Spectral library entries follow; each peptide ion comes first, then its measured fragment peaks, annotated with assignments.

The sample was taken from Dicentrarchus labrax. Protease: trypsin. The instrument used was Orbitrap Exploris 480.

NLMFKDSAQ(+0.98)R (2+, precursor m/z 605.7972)
[120.081,91] (Imm-F)
[129.102,537]
[130.086,89]
[136.075,73]
[147.113,251]
[175.119,253] (y1)
[183.112,130]
[186.123,137]
[200.139,1000] (a2)
[204.134,911]
[217.082,102]
[228.134,549] (b2)
[251.120,70]
[275.171,834]
[332.108,550]
[353.178,86] (y6++)
[359.174,243] (b3)
[390.198,826]
[403.146,190] (int(DSAQ(+0.98)))
[426.713,73] (y7++)
[442.158,119]
[460.167,176]
[462.229,243] (y4)
[492.236,291] (y8++)
[492.731,90]
[505.225,137]
[548.777,114] (y9++)
[553.769,177]
[562.249,99]
[576.275,105]
[577.257,304] (y5)
[588.257,257]
[597.291,93]
[597.785,83]
[704.367,73]
[705.354,394] (y6)
[851.435,137]
[852.422,700] (y7)
[982.475,83]
[983.460,622] (y8)
Assignment confidence: 0.95